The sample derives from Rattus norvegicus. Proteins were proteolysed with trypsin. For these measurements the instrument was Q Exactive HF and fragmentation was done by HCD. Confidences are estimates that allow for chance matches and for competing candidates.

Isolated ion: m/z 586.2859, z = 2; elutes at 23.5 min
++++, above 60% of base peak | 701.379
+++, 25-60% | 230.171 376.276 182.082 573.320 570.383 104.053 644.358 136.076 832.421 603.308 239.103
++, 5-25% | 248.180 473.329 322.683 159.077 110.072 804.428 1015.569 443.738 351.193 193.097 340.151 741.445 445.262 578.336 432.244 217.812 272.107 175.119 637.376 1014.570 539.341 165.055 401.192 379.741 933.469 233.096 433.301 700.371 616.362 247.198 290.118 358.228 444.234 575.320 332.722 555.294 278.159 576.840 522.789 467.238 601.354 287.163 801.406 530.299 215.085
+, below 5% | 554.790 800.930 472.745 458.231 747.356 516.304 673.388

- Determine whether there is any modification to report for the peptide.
  Yes: a TMT 6/10/11-plex tag on the N-terminus.

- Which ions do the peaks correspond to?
  104.053 is M immonium | 136.076 is Y immonium | 182.082 is y1 | 230.171 is cleaved tag | 239.103 is y2 | 272.107 is GMT-H2O internal | 290.118 is GMT internal | 340.151 is y3 | 358.228 is b2 | 445.262 is b3 | 573.320 is b4 | 616.362 is a5 | 644.358 is b5 | 673.388 is a6 | 701.379 is b6 | 804.428 is a7 | 832.421 is b7 | 933.469 is b8

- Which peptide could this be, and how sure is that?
  1) [TMT6plex]-GASQAGMTGY (confidence 99%)

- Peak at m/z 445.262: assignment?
  m/z 445.262 is due to b3, that is, the first 3 residues (GAS), charge 1+.

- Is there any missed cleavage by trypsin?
  None.